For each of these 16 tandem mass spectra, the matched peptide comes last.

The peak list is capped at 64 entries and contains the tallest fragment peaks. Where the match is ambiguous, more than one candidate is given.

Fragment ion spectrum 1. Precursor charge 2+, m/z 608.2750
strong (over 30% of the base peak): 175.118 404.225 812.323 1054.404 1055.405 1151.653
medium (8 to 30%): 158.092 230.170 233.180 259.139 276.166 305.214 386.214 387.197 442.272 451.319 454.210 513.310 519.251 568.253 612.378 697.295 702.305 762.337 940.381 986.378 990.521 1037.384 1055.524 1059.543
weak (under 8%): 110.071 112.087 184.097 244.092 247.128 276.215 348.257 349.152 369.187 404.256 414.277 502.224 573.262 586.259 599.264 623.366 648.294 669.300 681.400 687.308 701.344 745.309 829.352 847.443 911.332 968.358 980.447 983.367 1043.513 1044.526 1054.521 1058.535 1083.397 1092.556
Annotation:
Imm-R-NH3 112.09
y1-NH3 158.09
y1 175.12
int(NE) 244.09
y2-NH3 259.14
y2 276.17
whole tag 305.21
y3-H2O 386.21
y3-NH3 387.20
y3 404.23
b1 454.21
y4-NH3 502.22
y4 519.25
b2 568.25
parent-H2O^2 599.26
y5 648.29
a3 669.30
b3 697.30
y6-NH3 745.31
y6 762.34
b4 812.32
b5 940.38
Peptide call: [+304.2071]-C[+45.9877]NEDQTR
Reliability: good

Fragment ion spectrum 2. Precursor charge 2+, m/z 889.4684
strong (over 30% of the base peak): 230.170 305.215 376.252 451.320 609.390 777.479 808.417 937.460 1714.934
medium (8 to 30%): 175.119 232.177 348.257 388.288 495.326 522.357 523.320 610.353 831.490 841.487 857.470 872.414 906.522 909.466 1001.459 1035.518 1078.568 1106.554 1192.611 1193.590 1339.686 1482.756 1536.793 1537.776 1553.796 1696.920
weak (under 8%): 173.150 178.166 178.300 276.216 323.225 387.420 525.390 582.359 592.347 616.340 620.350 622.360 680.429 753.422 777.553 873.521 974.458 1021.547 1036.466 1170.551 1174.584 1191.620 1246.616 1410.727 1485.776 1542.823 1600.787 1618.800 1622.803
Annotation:
whole tag 305.22
a1 348.26
b1 376.25
y1 451.32
a2 495.33
y2 522.36
b2 523.32
a3 582.36
b3-H2O 592.35
y3 609.39
b3 610.35
y4 680.43
y5 777.48
b5-CH4SO 808.42
parent-CH4SO^2 857.47
b5 872.41
y6 906.52
b6-CH4SO 937.46
b6 1001.46
y7 1021.55
y9-CH4SO 1191.62
Peptide call: (+304.21)-AFSM(+15.99)DEPASAK(+304.21)
Reliability: firm
PTMs: a TMTpro tag on the N-terminus, oxidation on M4 and a TMTpro tag on K11
Bond coverage: 10 of 10
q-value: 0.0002
Protein: G-protein coupled receptor family C group 5 member C (Gprc5c, Q8K3J9)

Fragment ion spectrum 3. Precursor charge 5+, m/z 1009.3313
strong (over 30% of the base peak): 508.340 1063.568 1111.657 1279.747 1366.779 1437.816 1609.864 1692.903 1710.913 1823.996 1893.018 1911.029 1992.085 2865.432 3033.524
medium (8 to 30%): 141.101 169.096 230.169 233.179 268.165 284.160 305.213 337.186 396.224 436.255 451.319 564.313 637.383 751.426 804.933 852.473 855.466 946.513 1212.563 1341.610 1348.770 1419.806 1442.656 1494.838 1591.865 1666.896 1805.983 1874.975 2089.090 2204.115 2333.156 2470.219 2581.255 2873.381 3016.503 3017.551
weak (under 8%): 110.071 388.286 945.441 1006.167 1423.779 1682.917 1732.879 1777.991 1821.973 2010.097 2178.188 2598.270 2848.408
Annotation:
Imm-H 110.07
int(PA-CO) 141.10
int(PA) 169.10
int(VPA) 268.17
int(SVP) 284.16
whole tag 305.21
int(PAPA) 337.19
int(PAVQ) 396.22
int(PAPAV) 436.26
y1 451.32
y2 508.34
int(PAPAVQ) 564.31
y3 637.38
y4 751.43
y5 852.47
y7 1063.57
b5 1111.66
y8 1212.56
b7 1279.75
y9 1341.61
b8-H2O 1348.77
b8 1366.78
b9-H2O 1419.81
b9 1437.82
y10 1442.66
b10 1494.84
b11-H2O 1591.87
b11 1609.86
a12 1682.92
b12-H2O 1692.90
b12 1710.91
b13-H2O 1805.98
b13 1824.00
b14-H2O 1893.02
b14 1911.03
b15-H2O 1992.09
b15 2010.10
y13 2089.09
b17 2178.19
y14 2204.12
y15 2333.16
y16 2470.22
y17-NH3 2581.26
y17 2598.27
y20-NH3 2848.41
y20 2865.43
y22-NH3 3016.50
y22 3033.52
Peptide call: [+304.2071]-TK[+304.2071]GDTPASAGDTLSVPAPAVQHEDTIK[+304.2071]TEC[+45.9877]PNTNEGK[+304.2071]
Reliability: good
Protein: MICOS complex subunit MIC60 (Immt, E9PVS5)

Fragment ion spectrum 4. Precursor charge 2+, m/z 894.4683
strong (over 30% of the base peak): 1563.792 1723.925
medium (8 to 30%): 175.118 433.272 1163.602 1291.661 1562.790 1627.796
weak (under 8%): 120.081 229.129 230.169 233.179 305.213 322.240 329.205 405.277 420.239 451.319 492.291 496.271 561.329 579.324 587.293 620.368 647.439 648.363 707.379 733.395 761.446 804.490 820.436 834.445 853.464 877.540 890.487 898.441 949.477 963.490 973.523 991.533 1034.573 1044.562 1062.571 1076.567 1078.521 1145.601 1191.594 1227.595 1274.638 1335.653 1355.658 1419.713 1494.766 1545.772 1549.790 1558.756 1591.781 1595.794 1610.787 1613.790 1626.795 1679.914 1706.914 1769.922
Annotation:
Imm-F 120.08
y1 175.12
y2-NH3 229.13
whole tag 305.21
a1 405.28
b1 433.27
y4 492.29
b2 561.33
y5 579.32
a3 620.37
b3 648.36
y7-CH4SO 733.40
b4 761.45
y8-CH4SO 834.45
b5 890.49
y8 898.44
y9-CH4SO 963.49
b6-H2O 973.52
b6 991.53
a7 1034.57
b7-H2O 1044.56
b7 1062.57
y10-CH4SO 1076.57
b8-CH4SO 1145.60
y11-CH4SO 1163.60
b8-H2O 1191.59
y11 1227.60
y12-CH4SO 1291.66
y12 1355.66
b12-H2O 1595.79
Peptide call: (+304.21)-QQSLETAM(+15.99)SFVAR
Reliability: firm
PTMs: a TMTpro tag on the N-terminus and oxidation on M8
Bond coverage: 10 of 12
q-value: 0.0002
Protein: Collagen alpha-3(VI) chain (Col6a3, E9PWQ3)

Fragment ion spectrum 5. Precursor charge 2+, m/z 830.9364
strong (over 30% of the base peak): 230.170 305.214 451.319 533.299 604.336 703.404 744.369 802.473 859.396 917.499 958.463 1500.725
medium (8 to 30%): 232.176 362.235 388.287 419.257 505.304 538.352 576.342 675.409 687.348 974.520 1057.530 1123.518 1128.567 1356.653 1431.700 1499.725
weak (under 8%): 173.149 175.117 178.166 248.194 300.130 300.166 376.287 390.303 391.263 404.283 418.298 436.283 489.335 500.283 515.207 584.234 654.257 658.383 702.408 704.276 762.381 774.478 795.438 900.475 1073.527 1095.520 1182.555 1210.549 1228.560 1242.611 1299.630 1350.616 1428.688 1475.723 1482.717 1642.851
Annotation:
whole tag 305.21
b1 362.24
a2 391.26
b2 419.26
y1 451.32
a3 505.30
b3 533.30
y2 538.35
a4 576.34
b4 604.34
a5 675.41
y3 687.35
b5 703.40
y4 744.37
a6 774.48
b6 802.47
y5 859.40
b7-NH3 900.48
b7 917.50
y6 958.46
b8 974.52
y7 1057.53
a9 1095.52
b9 1123.52
y8 1128.57
a10 1182.56
b10 1210.55
y9 1242.61
y10 1299.63
Peptide call: [+304.2071]-GGNAVVDGC[+45.9877]SK[+304.2071]
Reliability: good
Protein: Glutamate--cysteine ligase catalytic subunit (Gclc, P97494)

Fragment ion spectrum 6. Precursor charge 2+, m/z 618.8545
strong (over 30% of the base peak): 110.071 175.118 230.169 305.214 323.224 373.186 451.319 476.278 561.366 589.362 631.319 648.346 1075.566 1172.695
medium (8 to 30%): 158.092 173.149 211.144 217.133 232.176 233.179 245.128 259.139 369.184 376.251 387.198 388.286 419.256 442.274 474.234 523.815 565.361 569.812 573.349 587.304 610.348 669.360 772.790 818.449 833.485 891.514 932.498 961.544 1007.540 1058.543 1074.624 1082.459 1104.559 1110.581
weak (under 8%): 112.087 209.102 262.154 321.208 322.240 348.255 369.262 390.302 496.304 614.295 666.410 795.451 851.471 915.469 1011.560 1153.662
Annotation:
Imm-R-NH3 112.09
y1-NH3 158.09
y1 175.12
y2-NH3 259.14
whole tag 305.21
int(PFQ) 373.19
y3-NH3 387.20
b1 419.26
int(PFQT) 474.23
b2 476.28
a3 561.37
b3 589.36
parent-NH3^2 610.35
y5-NH3 631.32
y5 648.35
y7 818.45
b5 833.49
b6 961.54
Peptide call: (+304.21)-NGIPFQTR
Reliability: firm
PTMs: a TMTpro tag on the N-terminus
Bond coverage: 6 of 7
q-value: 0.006
Protein: Glutathione S-transferase theta-2 (Gstt2, Q61133)

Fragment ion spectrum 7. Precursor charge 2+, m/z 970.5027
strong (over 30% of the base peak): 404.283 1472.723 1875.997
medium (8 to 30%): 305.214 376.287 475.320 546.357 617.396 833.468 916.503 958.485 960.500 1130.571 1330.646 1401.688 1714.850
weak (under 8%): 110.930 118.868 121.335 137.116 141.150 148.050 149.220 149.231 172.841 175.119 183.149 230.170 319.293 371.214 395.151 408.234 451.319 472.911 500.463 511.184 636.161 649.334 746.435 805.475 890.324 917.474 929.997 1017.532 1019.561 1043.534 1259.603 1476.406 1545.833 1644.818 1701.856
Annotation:
y1 175.12
whole tag 305.21
a1 376.29
y3 395.15
b1 404.28
b2 475.32
b3 546.36
b4 617.40
b5 746.44
a6 805.48
b6 833.47
b7-CH4SO 916.50
y8 960.50
y9-CH4SO 1043.53
y10-CH4SO 1130.57
y11-CH4SO 1259.60
y12-CH4SO 1330.65
y13-CH4SO 1401.69
y14-CH4SO 1472.72
Peptide call: [+304.2071]-VAAAESM[+15.9949]PLLLEC[+45.9877]AR
Reliability: good
Protein: Importin-5 (Ipo5, Q8BKC5)

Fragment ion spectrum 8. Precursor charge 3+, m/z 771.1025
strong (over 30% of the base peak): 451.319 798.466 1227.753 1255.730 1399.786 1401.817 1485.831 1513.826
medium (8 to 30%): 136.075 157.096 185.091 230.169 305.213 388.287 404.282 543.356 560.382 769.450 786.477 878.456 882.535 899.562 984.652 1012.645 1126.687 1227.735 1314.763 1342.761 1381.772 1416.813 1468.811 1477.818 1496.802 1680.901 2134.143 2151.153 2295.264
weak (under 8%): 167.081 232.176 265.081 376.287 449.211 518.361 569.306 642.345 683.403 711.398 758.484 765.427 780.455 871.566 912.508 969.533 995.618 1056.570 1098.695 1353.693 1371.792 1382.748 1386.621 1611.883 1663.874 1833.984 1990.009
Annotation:
Imm-Y 136.08
int(PS-CO) 157.10
int(PS-H2O) 167.08
int(PS) 185.09
whole tag 305.21
a1 376.29
b1 404.28
y1 451.32
b2-NH3 543.36
b2 560.38
y3-H2O 683.40
a4 758.48
parent-NH3^3 765.43
b4-NH3 769.45
y4-H2O 780.46
b4 786.48
y4 798.47
a5 871.57
b5-NH3 882.54
b5 899.56
y5 912.51
y6 969.53
a6 984.65
b6-NH3 995.62
b6 1012.65
y7 1056.57
a7 1098.70
b7 1126.69
a8 1227.74
b8 1255.73
a9 1314.76
b9 1342.76
a10 1371.79
b10-H2O 1381.77
b10-NH3 1382.75
b10 1399.79
a11 1485.83
b11-NH3 1496.80
b11 1513.83
Peptide call: (+304.21)-VRPEIINESGNPSYK(+304.21)
Reliability: firm
PTMs: a TMTpro tag on the N-terminus and a TMTpro tag on K15
Bond coverage: 11 of 14
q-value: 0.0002
Protein: Thioredoxin domain-containing protein 12 (Txndc12, Q9CQU0)

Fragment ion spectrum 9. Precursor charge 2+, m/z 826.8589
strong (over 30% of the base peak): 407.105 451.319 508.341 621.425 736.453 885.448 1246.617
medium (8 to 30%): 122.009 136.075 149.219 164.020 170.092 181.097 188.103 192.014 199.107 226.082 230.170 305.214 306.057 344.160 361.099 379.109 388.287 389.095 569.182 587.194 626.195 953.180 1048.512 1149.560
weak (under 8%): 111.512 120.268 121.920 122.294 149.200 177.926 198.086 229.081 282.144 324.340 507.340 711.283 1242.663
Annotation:
Imm-Y 136.08
a1 164.02
int(TP-H2O) 181.10
b1 192.01
int(TP) 199.11
whole tag 305.21
b2 306.06
a3 379.11
b3-H2O 389.10
b3 407.11
y1 451.32
y2 508.34
b5-H2O 587.19
y3 621.43
int(PTYC[+45.9877]D) 626.20
y4 736.45
y5 885.45
y6 1048.51
y7 1149.56
y8 1246.62
Peptide call: [+42.0106]-C[+45.9877]NTPTYC[+45.9877]DLGK[+304.2071]
Reliability: good
Protein: Non-selective voltage-gated ion channel VDAC3 (Vdac3, Q60931)

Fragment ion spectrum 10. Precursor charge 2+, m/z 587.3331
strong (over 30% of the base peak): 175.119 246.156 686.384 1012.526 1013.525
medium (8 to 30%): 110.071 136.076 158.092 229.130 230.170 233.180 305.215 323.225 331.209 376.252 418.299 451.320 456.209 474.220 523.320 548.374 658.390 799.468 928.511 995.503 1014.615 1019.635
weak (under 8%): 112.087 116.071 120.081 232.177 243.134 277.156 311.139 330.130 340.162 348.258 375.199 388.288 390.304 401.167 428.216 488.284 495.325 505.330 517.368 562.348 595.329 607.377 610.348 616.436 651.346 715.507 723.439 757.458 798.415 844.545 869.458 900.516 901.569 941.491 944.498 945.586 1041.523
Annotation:
Imm-R-NH3 112.09
Imm-F 120.08
Imm-Y 136.08
y1-NH3 158.09
y1 175.12
y2-NH3 229.13
y2 246.16
whole tag 305.22
a1 348.26
y3 375.20
b1 376.25
y4 488.28
a2 495.33
b2 523.32
y5 651.35
a3 658.39
b3 686.38
y6 798.42
b4 799.47
a5 900.52
b5 928.51
Peptide call: (+304.21)-AFYLEAR
Reliability: firm
PTMs: a TMTpro tag on the N-terminus
Bond coverage: 6 of 6
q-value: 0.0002
Protein: Protein THEM6 (Them6, Q80ZW2)

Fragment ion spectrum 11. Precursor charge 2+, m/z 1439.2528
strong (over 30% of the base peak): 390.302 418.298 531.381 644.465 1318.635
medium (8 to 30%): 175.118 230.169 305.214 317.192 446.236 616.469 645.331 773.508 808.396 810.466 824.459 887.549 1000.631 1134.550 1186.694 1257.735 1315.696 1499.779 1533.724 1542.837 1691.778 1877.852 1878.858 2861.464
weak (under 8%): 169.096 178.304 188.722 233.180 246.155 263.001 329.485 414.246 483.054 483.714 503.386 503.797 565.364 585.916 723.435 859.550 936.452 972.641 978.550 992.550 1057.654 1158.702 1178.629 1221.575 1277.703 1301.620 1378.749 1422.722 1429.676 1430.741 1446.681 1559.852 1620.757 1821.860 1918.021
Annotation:
y1 175.12
y2 246.16
whole tag 305.21
y3 317.19
a1 390.30
b1 418.30
y4 446.24
a2 503.39
b2 531.38
a3 616.47
b3 644.47
y6 645.33
b4 773.51
y7 808.40
a5 859.55
b5 887.55
y8 936.45
a6 972.64
b6 1000.63
b7 1057.65
y10 1134.55
a8 1158.70
b8 1186.69
y11 1221.58
b9 1257.74
y12 1318.64
y13-NH3 1429.68
parent-NH3^2 1430.74
y13 1446.68
y14 1533.72
b12-NH3 1542.84
b12 1559.85
y15 1620.76
y16 1691.78
y18 1877.85
y18 M+1 1878.86
Peptide call: (+304.21)-ILLENLGEASSQPSPTQYAQEAAR
Reliability: firm
PTMs: a TMTpro tag on the N-terminus
Bond coverage: 21 of 23
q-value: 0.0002
Protein: Intermembrane lipid transfer protein VPS13C (Vps13c, Q8BX70)

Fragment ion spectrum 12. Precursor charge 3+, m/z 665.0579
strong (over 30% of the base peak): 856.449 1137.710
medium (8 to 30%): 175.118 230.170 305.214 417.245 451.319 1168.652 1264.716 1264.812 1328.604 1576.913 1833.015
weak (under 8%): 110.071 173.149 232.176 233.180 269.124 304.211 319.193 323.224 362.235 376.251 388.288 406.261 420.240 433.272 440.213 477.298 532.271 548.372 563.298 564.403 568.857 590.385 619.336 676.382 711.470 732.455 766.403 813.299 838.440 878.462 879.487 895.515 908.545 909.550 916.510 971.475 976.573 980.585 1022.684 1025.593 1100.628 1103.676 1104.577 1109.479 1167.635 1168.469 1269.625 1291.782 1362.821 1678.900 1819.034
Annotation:
y1 175.12
whole tag 305.21
b1 406.26
y3 417.25
int(PGAVD) 440.21
b2 477.30
y4 532.27
b3 590.39
int(ALK(+304.21)D) 732.46
y8-H2O 838.44
y8 856.45
y9 971.48
b4 1022.68
b5 1137.71
b7 1291.78
b8 1362.82
b10 1576.91
b12 1819.03
Peptide call: (+304.21)-TALK(+304.21)DPGAVDLER
Reliability: firm
PTMs: a TMTpro tag on the N-terminus and a TMTpro tag on K4
Bond coverage: 10 of 12
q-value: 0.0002
Protein: MIF4G domain-containing protein (Mif4gd, Q3UBZ5)

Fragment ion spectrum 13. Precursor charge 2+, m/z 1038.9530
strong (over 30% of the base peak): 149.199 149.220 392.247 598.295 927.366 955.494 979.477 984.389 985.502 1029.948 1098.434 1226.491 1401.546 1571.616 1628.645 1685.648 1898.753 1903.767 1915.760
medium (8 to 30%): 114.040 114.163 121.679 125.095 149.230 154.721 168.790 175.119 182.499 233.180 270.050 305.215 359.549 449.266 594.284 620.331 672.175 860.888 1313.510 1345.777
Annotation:
y1 175.12
whole tag 305.22
b1 392.25
b2 449.27
y6 594.28
b5 620.33
y9 927.37
b10 979.48
y10 984.39
parent-H2O^2 1029.95
y12 1098.43
y14 1226.49
y15 1313.51
y19 1571.62
y20 1628.65
y21 1685.65
Peptide call: [+304.2071]-SGGGGGSSGAGGGPSC[+45.9877]GTSSSR
Reliability: good
Protein: Signal peptidase complex subunit 2 (Spcs2, Q9CYN2)

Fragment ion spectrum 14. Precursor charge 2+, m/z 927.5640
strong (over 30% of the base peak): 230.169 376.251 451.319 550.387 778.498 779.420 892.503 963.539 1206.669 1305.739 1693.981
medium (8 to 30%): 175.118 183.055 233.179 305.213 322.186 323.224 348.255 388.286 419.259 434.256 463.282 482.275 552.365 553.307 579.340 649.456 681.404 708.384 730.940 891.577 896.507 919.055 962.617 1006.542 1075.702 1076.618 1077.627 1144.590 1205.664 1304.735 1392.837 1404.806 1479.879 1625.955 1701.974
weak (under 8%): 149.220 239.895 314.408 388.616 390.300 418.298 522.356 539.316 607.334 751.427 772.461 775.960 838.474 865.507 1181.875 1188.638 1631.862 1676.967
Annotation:
whole tag 305.21
a1 348.26
b1 376.25
y1 451.32
b2 463.28
y2 550.39
a4 579.34
b4 607.33
y3 649.46
b5 708.38
y12-H2O^2 730.94
a6 751.43
y4 778.50
b6 779.42
y5 891.58
b7 892.50
parent-NH3^2 919.06
y6 962.62
b8 963.54
y7 1075.70
b9 1076.62
b10 1205.66
b11 1304.74
Peptide call: (+304.21)-ASGSTALAIEVVK(+304.21)
Reliability: firm
PTMs: a TMTpro tag on the N-terminus and a TMTpro tag on K13
Bond coverage: 11 of 12
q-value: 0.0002
Protein: Small ribosomal subunit protein mS39 (Ptcd3, Q14C51)

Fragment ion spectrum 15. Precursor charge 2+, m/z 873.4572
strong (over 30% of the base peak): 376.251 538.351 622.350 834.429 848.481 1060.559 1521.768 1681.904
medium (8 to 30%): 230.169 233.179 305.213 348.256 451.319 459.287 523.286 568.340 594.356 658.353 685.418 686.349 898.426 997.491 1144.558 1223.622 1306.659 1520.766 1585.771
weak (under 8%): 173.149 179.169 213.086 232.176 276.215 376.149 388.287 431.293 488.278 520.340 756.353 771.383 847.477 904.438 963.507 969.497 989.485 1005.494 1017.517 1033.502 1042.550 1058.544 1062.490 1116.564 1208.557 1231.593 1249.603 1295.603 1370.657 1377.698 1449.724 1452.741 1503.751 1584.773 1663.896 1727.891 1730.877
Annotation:
int(PD) 213.09
whole tag 305.21
a1 348.26
int(YPD) 376.15
b1 376.25
y1 451.32
b2-CH4SO 459.29
y2-H2O 520.34
b2 523.29
y2 538.35
b3-CH4SO 622.35
a3 658.35
y3 685.42
b3 686.35
b5-CH4SO 834.43
y4 848.48
b5 898.43
y5 963.51
b6-CH4SO 997.49
y6-H2O 1042.55
y6 1060.56
b7-CH4SO 1144.56
b7 1208.56
y7 1223.62
b8-CH4SO 1231.59
y8-CH4SO 1306.66
y8 1370.66
Peptide call: (+304.21)-AM(+15.99)YPDYFSK(+304.21)
Reliability: firm
PTMs: a TMTpro tag on the N-terminus, oxidation on M2 and a TMTpro tag on K9
Bond coverage: 8 of 8
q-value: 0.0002
Protein: NADH dehydrogenase [ubiquinone] 1 beta subcomplex subunit 9 (Ndufb9, Q9CQJ8)

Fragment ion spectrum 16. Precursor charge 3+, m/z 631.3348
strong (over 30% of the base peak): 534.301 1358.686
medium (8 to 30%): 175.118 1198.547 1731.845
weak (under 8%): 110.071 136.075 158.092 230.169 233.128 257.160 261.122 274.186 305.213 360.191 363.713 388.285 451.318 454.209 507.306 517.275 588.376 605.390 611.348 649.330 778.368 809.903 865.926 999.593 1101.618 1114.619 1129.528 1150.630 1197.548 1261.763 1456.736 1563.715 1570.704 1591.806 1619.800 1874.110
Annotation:
Imm-Y 136.08
y1-NH3 158.09
y1 175.12
int(PY-CO) 233.13
y2-NH3 257.16
int(PY) 261.12
y2 274.19
whole tag 305.21
int(PYV) 360.19
b1 454.21
y4-NH3 517.28
y4 534.30
y5 649.33
y6 778.37
b8^2 809.90
b3 999.59
b4 1114.62
b6 1358.69
Peptide call: [+304.2071]-C[+45.9877]LK[+304.2071]DEDPYVR
Reliability: good

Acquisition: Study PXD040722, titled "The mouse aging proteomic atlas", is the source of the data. Taxon: Mus musculus. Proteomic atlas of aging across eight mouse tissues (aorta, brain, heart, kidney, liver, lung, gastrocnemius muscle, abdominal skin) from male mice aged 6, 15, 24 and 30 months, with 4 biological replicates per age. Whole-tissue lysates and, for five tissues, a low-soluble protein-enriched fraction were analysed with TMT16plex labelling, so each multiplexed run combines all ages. The digesting enzyme was trypsin. Instrument = Orbitrap Fusion Lumos.